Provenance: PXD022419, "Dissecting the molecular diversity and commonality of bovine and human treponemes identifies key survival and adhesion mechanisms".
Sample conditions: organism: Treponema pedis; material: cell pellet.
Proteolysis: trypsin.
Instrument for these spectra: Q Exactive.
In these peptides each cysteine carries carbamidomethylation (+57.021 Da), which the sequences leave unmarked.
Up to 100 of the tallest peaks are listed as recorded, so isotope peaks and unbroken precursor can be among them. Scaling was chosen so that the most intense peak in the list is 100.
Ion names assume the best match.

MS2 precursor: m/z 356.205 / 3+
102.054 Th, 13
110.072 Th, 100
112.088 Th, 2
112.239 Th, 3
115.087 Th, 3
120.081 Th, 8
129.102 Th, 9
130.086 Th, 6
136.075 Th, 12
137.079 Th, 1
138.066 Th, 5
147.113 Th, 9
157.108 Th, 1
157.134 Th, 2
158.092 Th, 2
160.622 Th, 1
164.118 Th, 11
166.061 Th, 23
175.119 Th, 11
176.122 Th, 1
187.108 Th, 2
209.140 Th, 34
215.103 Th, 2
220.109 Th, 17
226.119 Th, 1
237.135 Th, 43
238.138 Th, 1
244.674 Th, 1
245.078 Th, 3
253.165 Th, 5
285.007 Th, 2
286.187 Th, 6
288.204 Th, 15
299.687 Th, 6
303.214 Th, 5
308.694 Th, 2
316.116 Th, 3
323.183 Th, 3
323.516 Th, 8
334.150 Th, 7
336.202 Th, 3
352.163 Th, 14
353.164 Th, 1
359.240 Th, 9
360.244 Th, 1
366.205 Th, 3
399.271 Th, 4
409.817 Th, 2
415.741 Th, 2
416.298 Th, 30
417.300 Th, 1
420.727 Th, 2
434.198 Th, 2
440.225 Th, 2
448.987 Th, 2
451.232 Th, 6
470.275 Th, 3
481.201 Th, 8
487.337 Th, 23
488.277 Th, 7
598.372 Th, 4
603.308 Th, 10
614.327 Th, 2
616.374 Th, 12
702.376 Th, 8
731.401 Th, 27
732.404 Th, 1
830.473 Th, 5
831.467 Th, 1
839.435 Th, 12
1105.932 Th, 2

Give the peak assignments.
147.113 y1 | 303.214 y2 | 416.298 y3 | 487.337 y4 | 616.374 y5 | 308.694 y5++ | 731.401 y6 | 366.205 y6++ | 830.473 y7 | 415.741 y7++ | 323.183 y8+++ | 237.135 b2 | 336.202 b3 | 451.232 b4 | 226.119 b4++ | 129.102 y1-H2O | 130.086 y1-NH3 | 286.187 y2-NH3 | 399.271 y3-NH3 | 598.372 y5-H2O | 299.687 y5-H2O++ | 209.140 a2 | 187.108 int(VD-CO) | 215.103 int(VD) | 245.078 int(DE) | 316.116 int(DEA) | 352.163 int(HVD) | 470.275 int(EALR) | 481.201 int(HVDE) | 102.054 Imm-E | 110.072 Imm-H | 112.088 Imm-R-NH3 | 238.138 b2 13C | 353.164 int(HVD) 13C | 417.300 y3 13C | 732.404 y6 13C

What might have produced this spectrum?
VHVDEALRK
Chance of being right: 0.99
Alternative assignments: none close